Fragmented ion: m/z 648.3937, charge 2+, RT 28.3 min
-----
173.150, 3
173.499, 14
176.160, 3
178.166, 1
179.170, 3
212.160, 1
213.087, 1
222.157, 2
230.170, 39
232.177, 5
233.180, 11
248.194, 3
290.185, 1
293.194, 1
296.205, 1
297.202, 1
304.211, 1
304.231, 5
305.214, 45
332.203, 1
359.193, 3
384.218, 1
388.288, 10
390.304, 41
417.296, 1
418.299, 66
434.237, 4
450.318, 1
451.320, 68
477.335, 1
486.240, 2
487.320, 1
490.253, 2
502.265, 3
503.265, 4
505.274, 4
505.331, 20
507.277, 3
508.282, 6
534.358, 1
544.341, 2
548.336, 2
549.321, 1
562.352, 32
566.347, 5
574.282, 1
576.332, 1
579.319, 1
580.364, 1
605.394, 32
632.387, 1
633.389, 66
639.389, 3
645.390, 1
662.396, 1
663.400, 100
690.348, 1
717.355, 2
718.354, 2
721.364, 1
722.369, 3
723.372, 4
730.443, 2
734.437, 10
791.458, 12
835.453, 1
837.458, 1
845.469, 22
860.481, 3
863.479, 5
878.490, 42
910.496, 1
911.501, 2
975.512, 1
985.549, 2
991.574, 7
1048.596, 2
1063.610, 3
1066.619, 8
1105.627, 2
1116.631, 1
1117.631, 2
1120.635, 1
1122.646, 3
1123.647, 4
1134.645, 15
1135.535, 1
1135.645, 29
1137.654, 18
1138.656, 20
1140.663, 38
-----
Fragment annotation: 213.087 (int PD), 305.214 (tag ion), 390.304 (a1+), 418.299 (b1+), 451.320 (y1+), 477.335 (a2+), 487.320 (b2-H2O+), 505.331 (b2+), 534.358 (a3+), 544.341 (b3-H2O+), 548.336 (y2-H2O+), 549.321 (y2-NH3+), 562.352 (b3+), 566.347 (y2+), 605.394 (a4+), 633.389 (b4+), 639.389 (parent-H2O++), 645.390 (y3-H2O+), 663.400 (y3+), 730.443 (b5+), 734.437 (y4+), 791.458 (y5+), 845.469 (b6+), 860.481 (y6-H2O+), 878.490 (y6+)
Peptide call: (tmtpro)-ISGAPDK(tmtpro)
Match confidence: 99%
Modified residues: a TMTpro tag on the N-terminus and a TMTpro tag on K7
Chemical formula: C45[13C]14H100N10[15N]4O17
Theoretical neutral mass: 1294.7742 Da
Bond coverage: 6 of 6
Neutral mass: 1294.773 Da

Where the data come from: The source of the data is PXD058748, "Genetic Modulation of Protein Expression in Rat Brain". The biological source of the sample is Rattus norvegicus. Protein digestion was performed with trypsin. The peptide ions were fragmented by HCD; the mass spectrometer was Orbitrap Fusion.